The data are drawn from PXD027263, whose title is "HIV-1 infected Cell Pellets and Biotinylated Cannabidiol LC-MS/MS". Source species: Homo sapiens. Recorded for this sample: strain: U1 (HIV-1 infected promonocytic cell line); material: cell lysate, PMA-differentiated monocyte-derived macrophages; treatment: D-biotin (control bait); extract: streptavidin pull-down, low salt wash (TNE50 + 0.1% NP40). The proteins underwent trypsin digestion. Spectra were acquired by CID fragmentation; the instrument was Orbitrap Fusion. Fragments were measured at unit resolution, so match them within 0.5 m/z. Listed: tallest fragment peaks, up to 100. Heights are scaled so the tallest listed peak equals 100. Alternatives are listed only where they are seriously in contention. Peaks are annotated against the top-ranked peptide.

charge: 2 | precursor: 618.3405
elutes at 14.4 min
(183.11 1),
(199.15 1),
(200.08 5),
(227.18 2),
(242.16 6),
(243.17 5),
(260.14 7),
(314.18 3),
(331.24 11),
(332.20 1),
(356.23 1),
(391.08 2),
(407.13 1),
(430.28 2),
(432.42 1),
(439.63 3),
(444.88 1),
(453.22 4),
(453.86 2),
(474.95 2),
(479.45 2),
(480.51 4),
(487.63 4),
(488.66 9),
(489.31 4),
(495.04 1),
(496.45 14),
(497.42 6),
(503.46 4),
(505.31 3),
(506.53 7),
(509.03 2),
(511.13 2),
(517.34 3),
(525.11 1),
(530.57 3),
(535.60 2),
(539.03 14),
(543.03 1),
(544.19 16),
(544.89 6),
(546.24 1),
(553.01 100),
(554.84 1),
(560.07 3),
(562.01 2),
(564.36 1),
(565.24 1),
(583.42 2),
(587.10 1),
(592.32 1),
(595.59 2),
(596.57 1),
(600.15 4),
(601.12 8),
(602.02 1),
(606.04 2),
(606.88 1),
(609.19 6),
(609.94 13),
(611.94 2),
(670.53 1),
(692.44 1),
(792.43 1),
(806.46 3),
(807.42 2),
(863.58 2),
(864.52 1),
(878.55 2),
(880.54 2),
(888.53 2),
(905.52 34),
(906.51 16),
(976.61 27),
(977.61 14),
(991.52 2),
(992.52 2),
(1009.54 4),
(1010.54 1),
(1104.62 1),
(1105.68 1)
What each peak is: y2 at 260.14 | y3 at 331.24 | y8 at 880.54 | y9 at 1009.54 | y9²⁺ at 505.31 | b7 at 806.46 | b8 at 905.52 | b9 at 976.61 | b9²⁺ at 488.66 | y2-H2O at 242.16 | y3-NH3 at 314.18 | y9-H2O²⁺ at 496.45 | b10²⁺ or y10-H2O²⁺ at 553.01 | b7+i at 807.42 | b8+i at 906.51 | b9+i at 977.61 | y9+i at 1010.54
Possible sequences:
#1 ILEAHQNVAQL (99%)
Monoisotopic mass: 1234.6670 Da | Matched intensity: 58% | Source protein: Fermitin family homolog 3 (FERMT3, Q86UX7) | Organism: Homo sapiens | Observed mass: 1234.666 Da | Cleavage: one end was not made by the enzyme | Order not fixed by the main ion series: A4-N7, Q10-L11